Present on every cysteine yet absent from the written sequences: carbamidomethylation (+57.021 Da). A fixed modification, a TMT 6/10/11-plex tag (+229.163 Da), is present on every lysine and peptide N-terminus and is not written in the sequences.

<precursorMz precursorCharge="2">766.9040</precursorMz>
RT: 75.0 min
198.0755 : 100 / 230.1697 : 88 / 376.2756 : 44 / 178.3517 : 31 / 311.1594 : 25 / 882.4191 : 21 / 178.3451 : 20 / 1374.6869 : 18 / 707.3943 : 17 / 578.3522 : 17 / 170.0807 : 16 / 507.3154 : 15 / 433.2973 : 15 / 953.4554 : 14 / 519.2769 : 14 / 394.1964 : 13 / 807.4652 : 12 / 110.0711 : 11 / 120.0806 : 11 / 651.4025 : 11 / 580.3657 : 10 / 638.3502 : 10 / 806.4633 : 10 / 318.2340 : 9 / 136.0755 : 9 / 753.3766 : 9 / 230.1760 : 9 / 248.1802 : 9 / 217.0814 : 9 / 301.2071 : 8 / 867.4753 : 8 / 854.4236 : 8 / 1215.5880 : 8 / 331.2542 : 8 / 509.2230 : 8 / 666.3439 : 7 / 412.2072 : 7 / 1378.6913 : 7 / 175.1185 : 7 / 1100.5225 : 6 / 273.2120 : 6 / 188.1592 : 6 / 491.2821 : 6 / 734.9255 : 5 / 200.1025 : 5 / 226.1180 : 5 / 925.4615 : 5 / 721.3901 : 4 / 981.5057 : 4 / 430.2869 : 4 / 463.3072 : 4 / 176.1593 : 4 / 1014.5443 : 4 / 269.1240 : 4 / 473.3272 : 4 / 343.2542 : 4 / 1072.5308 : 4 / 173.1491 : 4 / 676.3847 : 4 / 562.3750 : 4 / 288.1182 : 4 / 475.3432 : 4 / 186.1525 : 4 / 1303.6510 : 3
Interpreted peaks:
230.1697  intact tag
376.2756  y(1)+
882.4191  b(5)+
433.2973  y(2)+
953.4554  b(6)+
519.2769  b(2)+
120.0806  imm(F)
651.4025  y(4)+
580.3657  y(3)+
638.3502  a(3)+
753.3766  b(4)+
301.2071  b(1)+
867.4753  y(6)+
854.4236  a(5)+
1215.5880  y(8)-NH3+
666.3439  b(3)+
1100.5225  b(7)+
273.2120  a(1)+
491.2821  a(2)+
925.4615  a(6)+
1014.5443  y(7)+
1072.5308  a(7)+
288.1182  SEA internal
Proposed peptides:
#1 AW[Dioxidation]FSEAFGK (90%)
PTMs: dioxidation on W2 | Formula: C67[13C]8H107N13[15N]2O19 | Intensity explained: 41% | Backbone bonds with an ion: 8 of 8 | Protein match: Apolipoprotein C-I (Apoc1, P34928) | Residues: 70-78 | Measured neutral mass: 1531.793 Da | Stretches of unproven order: none

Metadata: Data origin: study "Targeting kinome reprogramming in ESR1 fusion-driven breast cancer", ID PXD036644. Organisms in this study: Homo sapiens and Mus musculus. Conditions of this sample: material: patient-derived xenograft tumor; clinical group: ER-positive breast cancer; fraction: 05. Cleavage enzyme: trypsin. Spectra from LTQ Orbitrap, fragmentation method HCD.